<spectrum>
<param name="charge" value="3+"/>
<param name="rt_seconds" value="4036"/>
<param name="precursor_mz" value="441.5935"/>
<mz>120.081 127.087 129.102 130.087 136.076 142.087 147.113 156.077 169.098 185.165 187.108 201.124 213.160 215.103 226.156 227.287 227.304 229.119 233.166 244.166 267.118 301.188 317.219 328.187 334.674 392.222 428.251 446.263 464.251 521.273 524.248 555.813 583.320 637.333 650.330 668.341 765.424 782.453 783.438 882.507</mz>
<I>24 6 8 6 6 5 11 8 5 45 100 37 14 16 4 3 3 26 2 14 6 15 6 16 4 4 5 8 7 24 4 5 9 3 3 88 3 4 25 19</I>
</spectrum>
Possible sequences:
1) IVDIVLSHQ(deam)GIK: 0.99
Molecular formula: C60H103N15O18 | Share of listed intensity explained: 31% | Backbone bonds with an ion: 8 of 11 | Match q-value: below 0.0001 | Measured neutral mass: 1321.759 Da | Order not fixed by the main ion series: I1-V2, L6-S7, G10-I11
Identified fragments: 185.165 (a2); 783.438 (y7); 882.507 (y8); 328.187 (b3); 213.160 (b2); 147.113 (y1); 583.320 (y5); 446.263 (y4); 129.102 (y1-H2O); 317.219 (y3); 130.087 (y1-NH3); 428.251 (y4-H2O); 555.813 (y10++); 392.222 (y7++); 765.424 (y7-H2O)

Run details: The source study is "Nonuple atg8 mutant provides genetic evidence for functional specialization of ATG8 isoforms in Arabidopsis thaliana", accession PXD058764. The sample was taken from Arabidopsis thaliana. Recorded for this sample: strain: Col-0; material: seedlings, 7-day-old; extract: streptavidin pull-down of biotinylated proteins, on-bead trypsin digest. Enzyme: trypsin. Spectra were recorded on Orbitrap Exploris 480 using HCD fragmentation.